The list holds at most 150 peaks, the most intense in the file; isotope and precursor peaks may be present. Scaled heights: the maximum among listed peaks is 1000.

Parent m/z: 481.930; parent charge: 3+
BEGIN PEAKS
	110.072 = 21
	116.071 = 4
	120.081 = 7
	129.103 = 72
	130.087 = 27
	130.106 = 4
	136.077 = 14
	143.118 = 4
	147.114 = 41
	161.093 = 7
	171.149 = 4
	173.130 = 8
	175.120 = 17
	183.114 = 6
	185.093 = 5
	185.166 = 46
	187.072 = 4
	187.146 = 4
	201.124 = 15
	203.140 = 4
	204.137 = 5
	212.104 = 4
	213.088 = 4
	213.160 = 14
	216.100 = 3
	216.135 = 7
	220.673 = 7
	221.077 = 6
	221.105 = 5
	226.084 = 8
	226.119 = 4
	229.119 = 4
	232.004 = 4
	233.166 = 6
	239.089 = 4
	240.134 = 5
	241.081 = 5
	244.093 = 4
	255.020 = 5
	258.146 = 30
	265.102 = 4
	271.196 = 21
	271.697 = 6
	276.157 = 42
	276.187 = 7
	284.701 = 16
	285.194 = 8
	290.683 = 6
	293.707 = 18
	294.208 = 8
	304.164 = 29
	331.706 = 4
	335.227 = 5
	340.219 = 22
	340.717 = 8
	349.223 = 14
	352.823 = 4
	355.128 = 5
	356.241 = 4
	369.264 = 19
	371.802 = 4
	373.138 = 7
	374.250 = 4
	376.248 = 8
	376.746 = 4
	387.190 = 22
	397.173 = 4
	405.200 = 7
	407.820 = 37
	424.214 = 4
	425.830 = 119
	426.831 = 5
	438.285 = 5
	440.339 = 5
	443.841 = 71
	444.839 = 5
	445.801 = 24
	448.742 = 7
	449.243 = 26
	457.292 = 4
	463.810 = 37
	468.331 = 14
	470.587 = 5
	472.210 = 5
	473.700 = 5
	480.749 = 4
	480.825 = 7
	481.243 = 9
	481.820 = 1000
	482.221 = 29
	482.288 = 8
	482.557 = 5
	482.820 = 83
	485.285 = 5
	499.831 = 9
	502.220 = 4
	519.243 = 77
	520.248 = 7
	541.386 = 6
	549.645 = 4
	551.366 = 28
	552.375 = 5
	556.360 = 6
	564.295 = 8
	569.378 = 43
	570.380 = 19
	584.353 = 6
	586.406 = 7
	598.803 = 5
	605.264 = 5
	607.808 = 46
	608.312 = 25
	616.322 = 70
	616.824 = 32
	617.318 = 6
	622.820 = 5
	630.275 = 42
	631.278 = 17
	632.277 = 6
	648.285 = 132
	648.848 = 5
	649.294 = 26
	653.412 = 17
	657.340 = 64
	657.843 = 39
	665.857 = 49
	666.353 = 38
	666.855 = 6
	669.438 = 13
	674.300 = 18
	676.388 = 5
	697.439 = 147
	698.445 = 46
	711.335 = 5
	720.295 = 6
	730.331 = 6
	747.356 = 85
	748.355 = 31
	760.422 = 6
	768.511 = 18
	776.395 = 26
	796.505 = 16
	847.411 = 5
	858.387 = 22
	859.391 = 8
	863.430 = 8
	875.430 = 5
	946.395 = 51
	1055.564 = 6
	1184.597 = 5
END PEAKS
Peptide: LVRVTQVENEEK
Est. probability: 90%
Modified residues: none; Backbone bonds with an ion: 11 of 11; From protein: Nuclear envelope integral membrane protein 1 (NEMP1, O14524); Order not fixed by the main ion series: none
Explained peaks: 697.439 b6, 648.285 y5, 747.356 y6, 519.243 y4, 129.103 y1-H2O, 616.322 y10++, 657.340 y11-NH3++, 665.857 y11++, 607.808 y10-NH3++, 698.445 b6 M+1, 185.166 a2, 569.378 b5, 630.275 y5-H2O, 276.157 y2, 147.114 y1, 657.843 y11-NH3++ M+1, 666.353 y11++ M+1, 616.824 y10++ M+1, 748.355 y6 M+1, 258.146 y2-H2O, 551.366 b5-H2O, 130.087 y1-NH3, 649.294 y5 M+1, 608.312 y10-NH3++ M+1, 340.219 b6-H2O++, 387.190 y3-H2O, 858.387 y7-NH3, 369.264 b3, 570.380 b5 M+1, 768.511 a7, 631.278 y5-H2O M+1, 796.505 b7, 201.124 VT internal, 213.160 b2, 349.223 b6++, 468.331 b4, 285.194 b5++, 859.391 y7-NH3 M+1, 226.084 EN-H2O internal, 173.130 VT-CO internal, 405.200 y3, 373.138 ENE internal, 276.187 b5-H2O++, 520.248 y4 M+1, 730.331 y6-NH3, 666.855 y11++ M+2, 632.277 y5-H2O M+2, 541.386 a5, 183.114 VT-H2O internal, 552.375 b5-H2O M+1, 485.285 RVTQ internal, 355.128 ENE-H2O internal, 472.210 VENE internal, 440.339 a4, 244.093 EN internal, 229.119 VE internal, 502.220 y4-NH3, 130.106 y1-H2O M+1, 216.100 EN-CO internal

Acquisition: Taxon: Homo sapiens. Protein cleavage by trypsin. Precursor fragmentation: HCD.